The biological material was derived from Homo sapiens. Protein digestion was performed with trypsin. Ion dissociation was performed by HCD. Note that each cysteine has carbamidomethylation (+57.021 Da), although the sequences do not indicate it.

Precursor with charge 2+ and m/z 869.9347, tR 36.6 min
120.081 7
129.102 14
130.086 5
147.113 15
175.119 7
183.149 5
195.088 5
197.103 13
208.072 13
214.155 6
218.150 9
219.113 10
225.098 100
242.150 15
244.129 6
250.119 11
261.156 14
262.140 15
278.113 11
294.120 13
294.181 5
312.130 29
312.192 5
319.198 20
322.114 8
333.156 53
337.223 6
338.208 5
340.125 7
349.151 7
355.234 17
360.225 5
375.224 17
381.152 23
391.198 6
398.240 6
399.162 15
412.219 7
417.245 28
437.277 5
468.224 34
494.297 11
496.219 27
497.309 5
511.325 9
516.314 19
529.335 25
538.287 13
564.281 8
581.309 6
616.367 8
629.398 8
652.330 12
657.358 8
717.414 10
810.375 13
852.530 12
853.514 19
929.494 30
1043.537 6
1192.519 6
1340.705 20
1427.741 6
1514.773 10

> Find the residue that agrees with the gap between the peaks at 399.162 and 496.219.
The separation is 97.057, consistent with proline (P) at residue mass 97.053.

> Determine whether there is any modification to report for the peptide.
Negative.

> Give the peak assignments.
147.113	y1
218.150	y2
319.198	y3
529.335	y5
616.367	y6
717.414	y7
929.494	y9
1043.537	y10
1340.705	y13
1427.741	y14
1514.773	y15
225.098	b2
312.130	b3
399.162	b4
496.219	b5
810.375	b8
129.102	y1-H2O
130.086	y1-NH3
511.325	y5-H2O
294.120	b3-H2O
381.152	b4-H2O
1192.519	b12-H2O
197.103	a2
468.224	a5
294.181	internal PIT-H2O
312.192	internal PIT
412.219	internal PSLN

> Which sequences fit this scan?
SHSSPSLNPDTSPITAK (confidence 0.99)

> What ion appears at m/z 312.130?
m/z 312.130 is b3: the first 3 residues (SHS), charge 1+.